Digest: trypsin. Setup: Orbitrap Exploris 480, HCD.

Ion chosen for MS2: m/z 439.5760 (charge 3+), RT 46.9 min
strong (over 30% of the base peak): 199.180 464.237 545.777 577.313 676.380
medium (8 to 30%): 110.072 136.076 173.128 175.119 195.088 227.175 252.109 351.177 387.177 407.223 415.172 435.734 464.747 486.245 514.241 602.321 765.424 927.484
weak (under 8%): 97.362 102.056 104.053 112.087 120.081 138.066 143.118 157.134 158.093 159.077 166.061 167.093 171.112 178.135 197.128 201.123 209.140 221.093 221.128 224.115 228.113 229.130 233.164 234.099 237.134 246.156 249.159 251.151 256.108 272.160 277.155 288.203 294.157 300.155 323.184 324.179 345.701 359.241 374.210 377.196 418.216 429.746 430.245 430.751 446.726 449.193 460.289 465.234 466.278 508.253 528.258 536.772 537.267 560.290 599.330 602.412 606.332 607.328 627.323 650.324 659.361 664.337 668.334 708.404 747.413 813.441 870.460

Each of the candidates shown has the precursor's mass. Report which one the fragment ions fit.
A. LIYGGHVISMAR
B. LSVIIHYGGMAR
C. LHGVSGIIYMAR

A fits best.

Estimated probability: 99%
Assigned peaks:
mz,ion
104.053,immonium M
110.072,immonium H
112.087,immonium R-NH3
136.076,immonium Y
158.093,y1-NH3
167.093,int. GH-CO
173.128,int. IS-CO
175.119,y1
195.088,int. GH
199.180,a2
201.123,int. IS
209.140,int. HV-CO
221.093,int. YG
227.175,b2
229.130,y2-NH3
237.134,int. HV
246.156,y2
249.159,int. IY-CO
252.109,int. GGH
277.155,int. IY
294.157,int. GHV
351.177,int. GGHV
377.196,y3
407.223,y7++
415.172,int. YGGH
435.734,y8++
536.772,y10-H2O++
537.267,y10-NH3++
545.777,y10++
560.290,y5-NH3
577.313,y5
602.321,y11++
659.361,y6-NH3
676.380,y6
813.441,y7
870.460,y8
927.484,y9
Probable co-eluting peptide: LGTFTLAR (2+, m/z 439.76): b2 171.112, b3 272.160, y3 359.241, y4 460.289, y6 708.404, y7 765.424